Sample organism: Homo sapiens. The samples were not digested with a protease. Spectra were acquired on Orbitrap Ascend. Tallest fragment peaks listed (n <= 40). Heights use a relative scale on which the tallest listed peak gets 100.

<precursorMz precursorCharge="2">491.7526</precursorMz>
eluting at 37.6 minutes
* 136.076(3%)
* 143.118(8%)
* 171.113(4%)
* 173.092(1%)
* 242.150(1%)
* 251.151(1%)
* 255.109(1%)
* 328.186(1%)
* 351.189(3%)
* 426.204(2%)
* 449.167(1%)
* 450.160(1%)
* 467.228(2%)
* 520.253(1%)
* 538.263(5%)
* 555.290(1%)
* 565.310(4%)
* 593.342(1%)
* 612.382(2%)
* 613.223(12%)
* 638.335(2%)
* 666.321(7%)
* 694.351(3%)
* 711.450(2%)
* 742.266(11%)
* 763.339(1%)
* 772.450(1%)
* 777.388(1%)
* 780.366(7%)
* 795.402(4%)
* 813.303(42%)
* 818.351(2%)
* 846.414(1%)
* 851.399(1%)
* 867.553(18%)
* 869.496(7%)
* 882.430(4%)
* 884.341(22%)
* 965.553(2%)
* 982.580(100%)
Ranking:
1) HLDTAQNAL - 90%
Modified residues: none
Elemental formula: C41H67N13O15
Mass error: +2.7 ppm
Explained intensity: 9%
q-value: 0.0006
Measured neutral mass: 981.491 Da
Order not fixed by the main ion series: H1-L2, D3-T4
Assignments: 666.32 -> b6, 780.37 -> b7, 538.26 -> b5, 467.23 -> b4, 426.20 -> b8 2+, 851.40 -> b8, 251.15 -> b2, 520.25 -> b5-H2O, 763.34 -> b7-NH3